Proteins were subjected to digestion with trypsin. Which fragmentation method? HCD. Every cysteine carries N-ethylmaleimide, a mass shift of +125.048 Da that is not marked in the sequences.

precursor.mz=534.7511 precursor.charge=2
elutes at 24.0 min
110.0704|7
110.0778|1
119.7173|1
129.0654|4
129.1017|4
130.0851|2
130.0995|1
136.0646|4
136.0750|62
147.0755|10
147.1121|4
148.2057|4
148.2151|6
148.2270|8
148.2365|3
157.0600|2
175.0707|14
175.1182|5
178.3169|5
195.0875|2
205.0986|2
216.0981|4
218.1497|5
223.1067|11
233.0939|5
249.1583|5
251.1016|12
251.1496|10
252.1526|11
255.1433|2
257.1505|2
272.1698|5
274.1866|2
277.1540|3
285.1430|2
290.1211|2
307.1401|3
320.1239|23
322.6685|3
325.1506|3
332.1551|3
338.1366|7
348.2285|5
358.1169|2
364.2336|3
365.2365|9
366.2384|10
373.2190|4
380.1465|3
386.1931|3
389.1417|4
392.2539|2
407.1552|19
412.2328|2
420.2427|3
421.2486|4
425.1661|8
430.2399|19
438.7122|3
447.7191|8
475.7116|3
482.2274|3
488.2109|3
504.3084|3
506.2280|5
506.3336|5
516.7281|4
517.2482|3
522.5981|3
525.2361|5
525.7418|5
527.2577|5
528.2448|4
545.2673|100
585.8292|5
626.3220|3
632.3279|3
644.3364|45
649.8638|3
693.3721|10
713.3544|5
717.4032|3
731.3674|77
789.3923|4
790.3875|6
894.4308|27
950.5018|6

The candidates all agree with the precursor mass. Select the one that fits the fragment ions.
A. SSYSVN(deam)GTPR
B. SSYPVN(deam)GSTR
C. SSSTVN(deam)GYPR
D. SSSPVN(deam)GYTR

Option: A; peptide: SSYSVN(deam)GTPR.

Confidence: very strong
Annotation: 545.2673 (y5), 731.3674 (y7), 136.0750 (immonium Y), 644.3364 (y6), 894.4308 (y8), 320.1239 (b3-18), 407.1552 (b4-18), 430.2399 (y4), 175.0707 (b2), 251.1016 (internal SY), 223.1067 (internal SY-28), 147.0755 (a2), 425.1661 (b4), 447.7191 (y8(2+)), 338.1366 (b3), 713.3544 (y7-18), 506.2280 (b5-18), 525.7418 (precursor-18(2+)), 175.1182 (y1), 272.1698 (y2), 233.0939 (internal SY-18), 527.2577 (y5-18), 528.2448 (y5-17), 373.2190 (y3), 482.2274 (y9-18(2+)), 626.3220 (y6-18), 438.7122 (y8-18(2+)), 322.6685 (y6(2+)), 157.0600 (b2-18), 412.2328 (y4-18), 255.1433 (y2-17)